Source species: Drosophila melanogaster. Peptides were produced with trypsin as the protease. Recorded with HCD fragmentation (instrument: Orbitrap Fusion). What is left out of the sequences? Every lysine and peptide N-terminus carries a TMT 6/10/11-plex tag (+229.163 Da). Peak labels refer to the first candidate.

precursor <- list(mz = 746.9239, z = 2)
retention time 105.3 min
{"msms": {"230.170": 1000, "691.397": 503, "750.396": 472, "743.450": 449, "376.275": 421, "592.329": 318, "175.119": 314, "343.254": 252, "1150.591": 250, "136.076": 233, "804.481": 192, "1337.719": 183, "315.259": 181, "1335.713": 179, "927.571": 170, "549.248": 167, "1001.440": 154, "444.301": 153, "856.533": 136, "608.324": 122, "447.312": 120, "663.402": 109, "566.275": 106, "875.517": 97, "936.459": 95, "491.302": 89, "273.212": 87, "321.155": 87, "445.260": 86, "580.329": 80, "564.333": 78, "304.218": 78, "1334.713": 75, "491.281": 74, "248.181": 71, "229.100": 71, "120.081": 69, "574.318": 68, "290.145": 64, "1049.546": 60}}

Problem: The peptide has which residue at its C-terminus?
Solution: Residue: arginine (R).

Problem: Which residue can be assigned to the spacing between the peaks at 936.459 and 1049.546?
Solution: The separation is 113.087, consistent with leucine or isoleucine (L/I) at residue mass 113.084.

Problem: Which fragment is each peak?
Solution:
136.076 immonium Y
175.119 y1+
229.100 PM internal
230.170 tag ion
315.259 a1+
321.155 y2-NH3+
343.254 b1+
444.301 b2+
549.248 y4-NH3+
566.275 y4+
743.450 b5+
750.396 y6+
856.533 b6+
927.571 b7+
936.459 y8+
1049.546 y9+
1150.591 y10+

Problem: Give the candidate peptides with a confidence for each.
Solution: ITIADLAPMYR
Est. probability: 99%
Alternative assignments: none close

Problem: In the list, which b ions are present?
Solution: b1, b2, b5, b6 and b7.

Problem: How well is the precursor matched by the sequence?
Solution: m/z calculated: 746.9234. Resulting error: +0.7 ppm.